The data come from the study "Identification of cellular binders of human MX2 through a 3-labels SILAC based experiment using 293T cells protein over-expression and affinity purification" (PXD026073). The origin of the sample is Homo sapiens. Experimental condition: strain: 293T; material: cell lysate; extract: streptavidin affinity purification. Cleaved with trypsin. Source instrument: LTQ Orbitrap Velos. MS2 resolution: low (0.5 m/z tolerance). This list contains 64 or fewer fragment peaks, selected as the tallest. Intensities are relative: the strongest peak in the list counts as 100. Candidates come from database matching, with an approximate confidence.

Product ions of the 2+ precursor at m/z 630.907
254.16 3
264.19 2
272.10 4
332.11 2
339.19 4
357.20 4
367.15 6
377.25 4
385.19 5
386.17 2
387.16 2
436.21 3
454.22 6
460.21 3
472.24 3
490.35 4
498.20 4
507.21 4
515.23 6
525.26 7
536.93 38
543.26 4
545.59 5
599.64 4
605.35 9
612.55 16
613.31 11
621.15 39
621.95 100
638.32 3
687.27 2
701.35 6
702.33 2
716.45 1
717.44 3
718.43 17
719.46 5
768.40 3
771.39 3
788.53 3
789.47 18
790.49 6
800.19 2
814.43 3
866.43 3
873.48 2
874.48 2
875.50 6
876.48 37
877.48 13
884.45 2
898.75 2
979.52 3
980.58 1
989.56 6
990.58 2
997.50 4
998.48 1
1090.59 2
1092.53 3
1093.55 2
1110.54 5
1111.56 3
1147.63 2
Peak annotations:
264.19,y2
377.25,y3
490.35,y4
605.35,y5
718.43,y6
789.47,y7
876.48,y8
989.56,y9
272.10,b3
385.19,b4
472.24,b5
543.26,b6
771.39,b8
884.45,b9
997.50,b10
1110.54,b11
701.35,y6-NH3
536.93,y10-H2O++
254.16,b3-H2O
367.15,b4-H2O
454.22,b5-H2O
525.26,b6-H2O
638.32,b7-H2O
866.43,b9-H2O
979.52,b10-H2O
1092.53,b11-H2O
357.20,a4
515.23,a6
621.95,precursor-H2O++
702.33,y6-NH3 isotope
719.46,y6 isotope
790.49,y7 isotope
877.48,y8 isotope
980.58,b10-H2O isotope
990.58,y9 isotope
998.48,b10 isotope
1111.56,b11 isotope
Putative peptide: LGTLSALDILIK(+4.03)
Match confidence: very high, 99%
Chemical formula: C58H101[2H]4N13O17
Theoretical neutral mass: 1259.8002 Da
Bonds covered: 9 of 11
Source protein: Cullin-associated NEDD8-dissociated protein 1 (CAND1, Q86VP6)
Location: 668-679
Taxon: Homo sapiens
Order not shown by the fragments: L1-T3